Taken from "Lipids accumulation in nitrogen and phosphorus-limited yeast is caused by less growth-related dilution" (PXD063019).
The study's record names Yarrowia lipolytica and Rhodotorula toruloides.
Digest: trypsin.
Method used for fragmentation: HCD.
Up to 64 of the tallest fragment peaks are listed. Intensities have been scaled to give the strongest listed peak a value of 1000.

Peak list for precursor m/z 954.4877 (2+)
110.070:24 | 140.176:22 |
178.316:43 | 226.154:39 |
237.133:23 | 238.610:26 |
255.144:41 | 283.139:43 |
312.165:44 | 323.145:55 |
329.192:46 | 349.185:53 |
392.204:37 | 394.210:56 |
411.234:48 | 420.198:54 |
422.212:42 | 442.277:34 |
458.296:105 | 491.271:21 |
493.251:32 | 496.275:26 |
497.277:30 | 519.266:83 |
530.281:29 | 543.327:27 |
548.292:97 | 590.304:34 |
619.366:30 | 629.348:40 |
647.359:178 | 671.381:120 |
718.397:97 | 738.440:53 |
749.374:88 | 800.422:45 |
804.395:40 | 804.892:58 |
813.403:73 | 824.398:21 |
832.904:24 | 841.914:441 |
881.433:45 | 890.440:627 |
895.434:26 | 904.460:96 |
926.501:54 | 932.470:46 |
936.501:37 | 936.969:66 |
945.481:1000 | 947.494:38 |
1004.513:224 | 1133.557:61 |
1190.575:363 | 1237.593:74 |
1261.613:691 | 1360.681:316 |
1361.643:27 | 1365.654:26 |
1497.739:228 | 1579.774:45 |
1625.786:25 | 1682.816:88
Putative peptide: KPGQHVAGEGFEGATLGPR [0.99]
Molecular formula: C83H130N26O26
Explained intensity: 89%
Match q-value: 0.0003
Observed mass: 1906.961 Da
Peak annotations: H immonium = 110.070, b2 = 226.154, internal HV = 237.133, y2-17 = 255.144, internal PGQ = 283.139, y3-17 = 312.165, internal GQH = 323.145, y3 = 329.192, b4-17 = 394.210, b4 = 411.234, internal PGQH = 420.198, internal GQHV = 422.212, y4 = 442.277, internal PGQHV = 519.266, b5-18 = 530.281, y5 = 543.327, b5 = 548.292, internal PGQHVA = 590.304, a6 = 619.366, b6-18 = 629.348, b6 = 647.359, y7 = 671.381, b7 = 718.397, y15^2+ = 749.374, y8 = 800.422, y16-18^2+ = 804.395, y16-17^2+ = 804.892, y16^2+ = 813.403, y17-18^2+ = 832.904, y17^2+ = 841.914, y18-18^2+ = 881.433, y18^2+ = 890.440, b9 = 904.460, precursor-18^2+ = 945.481, y9 = 947.494, y10 = 1004.513, y11 = 1133.557, y12 = 1190.575, b12 = 1237.593, y13 = 1261.613, y14 = 1360.681, b14 = 1365.654, y15 = 1497.739, b16 = 1579.774, y16 = 1625.786, y17 = 1682.816